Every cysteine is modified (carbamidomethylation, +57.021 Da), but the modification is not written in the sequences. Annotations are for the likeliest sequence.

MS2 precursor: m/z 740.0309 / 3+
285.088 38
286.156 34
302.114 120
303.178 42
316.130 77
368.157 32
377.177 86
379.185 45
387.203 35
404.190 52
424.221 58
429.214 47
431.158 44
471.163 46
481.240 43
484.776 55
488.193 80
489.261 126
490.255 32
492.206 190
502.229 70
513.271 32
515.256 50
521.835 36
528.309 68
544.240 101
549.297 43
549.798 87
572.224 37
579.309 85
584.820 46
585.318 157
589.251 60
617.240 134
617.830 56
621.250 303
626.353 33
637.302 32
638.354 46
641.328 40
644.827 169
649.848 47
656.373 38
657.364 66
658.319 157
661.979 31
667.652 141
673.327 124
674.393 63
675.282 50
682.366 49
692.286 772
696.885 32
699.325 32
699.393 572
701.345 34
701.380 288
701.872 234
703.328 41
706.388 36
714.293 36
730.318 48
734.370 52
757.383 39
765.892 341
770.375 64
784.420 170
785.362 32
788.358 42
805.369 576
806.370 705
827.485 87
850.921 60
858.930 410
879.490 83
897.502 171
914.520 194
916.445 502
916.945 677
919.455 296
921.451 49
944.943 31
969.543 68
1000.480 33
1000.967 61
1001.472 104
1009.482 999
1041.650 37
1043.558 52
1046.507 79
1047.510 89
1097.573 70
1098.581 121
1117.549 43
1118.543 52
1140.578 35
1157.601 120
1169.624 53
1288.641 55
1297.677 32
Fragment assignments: y2-17 (286.156) | y2 (303.178) | b3 (387.203) | int(WEL) (429.214) | int(DWE) (431.158) | int(WDW) (488.193) | y3 (489.261) | b4 (502.229) | int(DWEL) (544.240) | y9^2+ (579.309) | y4-17 (585.318) | y10^2+ (644.827) | y15^3+ (673.327) | y5-17 (682.366) | y5 (699.393) | y12-17^2+ (757.383) | y12^2+ (765.892) | y6 (827.485) | y13^2+ (858.930) | y7-17 (897.502) | y7 (914.520) | y14^2+ (916.445) | y14^2+ M+1 (916.945) | y15-18^2+ (1000.480) | y15-17^2+ (1000.967) | y15-17^2+ M+1 (1001.472) | y15^2+ (1009.482) | y8 (1043.558) | y9-17 (1140.578) | y9 (1157.601) | y10 (1288.641)
Leading candidate: TVWDWELMNESKPIWQR 0.99
Modifications: none
Molecular formula: C102H148N26O28S
Bond coverage: 12 of 16
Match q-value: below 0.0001
Likely co-fragmented peptide: IATLEQQLAEAQLIAEDSDR, 3+, precursor 738.71. Ions: y3 (377.177) | y4 (492.206) | y5 (621.250) | y6 (692.286) | b7 (784.420) | y7 (805.369) | y9 (1046.507) | y10 (1117.549)

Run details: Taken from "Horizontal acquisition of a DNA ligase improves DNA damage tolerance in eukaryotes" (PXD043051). The sample comes from Adineta vaga. Sample conditions: material: whole animal soluble protein extract. The digest was prepared with trypsin. Analysis was carried out on timsTOF Pro.